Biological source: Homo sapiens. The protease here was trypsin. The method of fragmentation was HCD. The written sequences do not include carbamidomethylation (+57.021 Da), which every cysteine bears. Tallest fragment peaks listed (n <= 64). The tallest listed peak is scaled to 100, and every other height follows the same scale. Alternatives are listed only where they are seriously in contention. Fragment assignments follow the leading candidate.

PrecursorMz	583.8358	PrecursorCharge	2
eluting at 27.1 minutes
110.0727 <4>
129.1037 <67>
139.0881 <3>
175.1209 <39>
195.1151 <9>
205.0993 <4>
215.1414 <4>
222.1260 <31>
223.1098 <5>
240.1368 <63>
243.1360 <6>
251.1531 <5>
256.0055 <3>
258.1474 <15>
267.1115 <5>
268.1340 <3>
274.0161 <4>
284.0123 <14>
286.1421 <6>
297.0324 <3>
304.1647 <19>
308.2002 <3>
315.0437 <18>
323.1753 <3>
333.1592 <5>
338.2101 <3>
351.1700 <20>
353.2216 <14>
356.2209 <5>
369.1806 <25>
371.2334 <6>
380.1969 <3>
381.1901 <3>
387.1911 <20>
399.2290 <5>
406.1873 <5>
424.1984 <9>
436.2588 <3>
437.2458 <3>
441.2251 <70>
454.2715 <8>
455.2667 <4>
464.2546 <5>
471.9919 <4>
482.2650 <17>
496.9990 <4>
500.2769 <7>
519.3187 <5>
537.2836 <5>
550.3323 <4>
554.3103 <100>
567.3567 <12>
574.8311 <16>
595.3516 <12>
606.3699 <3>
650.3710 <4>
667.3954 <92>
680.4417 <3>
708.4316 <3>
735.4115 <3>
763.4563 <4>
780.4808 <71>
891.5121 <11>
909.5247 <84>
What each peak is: immonium H (110.0727) | y1 (175.1209) | internal-EL-CO (215.1414) | b2-H2O (240.1368) | internal-EL (243.1360) | internal-IH (251.1531) | b2 (258.1474) | internal-HE (267.1115) | y2 (304.1647) | internal-ELL-H2O (338.2101) | internal-KEL-H2O (353.2216) | internal-ELL (356.2209) | b3-H2O (369.1806) | internal-KEL (371.2334) | internal-IHE (380.1969) | b3 (387.1911) | y3-NH3 (424.1984) | y3 (441.2251) | y7++ (455.2667) | b4-H2O (482.2650) | b4 (500.2769) | y8++ (519.3187) | y4-NH3 (537.2836) | y4 (554.3103) | parent-H2O++ (574.8311) | b5-H2O (595.3516) | y5-NH3 (650.3710) | y5 (667.3954) | b6-H2O (708.4316) | y6-NH3 (763.4563) | y6 (780.4808) | y7-H2O (891.5121) | y7 (909.5247)
Match: EKELLIHER (prob. 0.99)
Mods: none
Chemical formula: C51H87N15O16
Calculated mass: 1165.6455 Da
Matched intensity: 74%
Backbone bonds with an ion: 8 of 8
From protein: Ubiquitin thioesterase otulin (OTULIN, Q96BN8)
Protein positions: 65-73
Protein's organism: Homo sapiens
Order not fixed by the main ion series: none